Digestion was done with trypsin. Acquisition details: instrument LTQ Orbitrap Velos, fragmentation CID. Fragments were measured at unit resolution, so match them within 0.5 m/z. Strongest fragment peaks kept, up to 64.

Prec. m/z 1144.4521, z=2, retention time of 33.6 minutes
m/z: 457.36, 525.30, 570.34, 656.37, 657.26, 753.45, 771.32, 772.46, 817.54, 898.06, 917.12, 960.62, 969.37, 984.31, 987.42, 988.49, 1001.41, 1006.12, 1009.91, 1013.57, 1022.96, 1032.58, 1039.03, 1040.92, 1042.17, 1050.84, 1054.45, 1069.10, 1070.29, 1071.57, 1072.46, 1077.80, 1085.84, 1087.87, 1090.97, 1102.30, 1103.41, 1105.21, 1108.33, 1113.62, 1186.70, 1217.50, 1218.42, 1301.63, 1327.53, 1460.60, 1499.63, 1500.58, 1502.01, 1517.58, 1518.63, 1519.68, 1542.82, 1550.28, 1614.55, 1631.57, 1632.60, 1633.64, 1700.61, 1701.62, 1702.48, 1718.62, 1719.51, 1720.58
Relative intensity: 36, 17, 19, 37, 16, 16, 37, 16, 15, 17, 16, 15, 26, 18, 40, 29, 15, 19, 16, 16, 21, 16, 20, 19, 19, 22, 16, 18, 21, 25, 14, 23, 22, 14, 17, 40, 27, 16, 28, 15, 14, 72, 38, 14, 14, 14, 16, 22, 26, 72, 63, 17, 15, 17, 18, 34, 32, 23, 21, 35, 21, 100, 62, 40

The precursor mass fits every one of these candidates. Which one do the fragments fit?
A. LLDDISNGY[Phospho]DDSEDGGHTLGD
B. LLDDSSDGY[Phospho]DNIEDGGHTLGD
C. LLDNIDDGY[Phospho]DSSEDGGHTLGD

It is A, LLDDISNGY[Phospho]DDSEDGGHTLGD.

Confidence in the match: 99%
Annotation: y(7) (656.37), y(8) +D (771.32), y(10) +SE (987.42), y(11) +D (1102.30), y(12) +D (1217.50), y(13) +Y[Phospho] (1460.60), y(15) +NG (1631.57), y(16) +S (1718.62), y(20)(2+) (1087.87), b(4) (457.36), b(5) +I (570.34), b(9) (1071.57), b(11) +DD (1301.63), y(5)-17 (525.30), y(10)-18 (969.37), y(16)-18 (1700.61), y(16)-17 (1701.62), b(7)-18 (753.45), b(9)-17 (1054.45), b(13)-17 (1500.58), y(14) or b(13) (1517.58), y(15)-17 or b(14)-18 (1614.55), y(7) 13C (657.26), y(8) 13C (772.46), y(10) 13C (988.49), b(9) 13C (1072.46), y(11) 13C (1103.41), y(12) 13C (1218.42), y(16)-17 13C (1702.48), y(16) 13C (1719.51)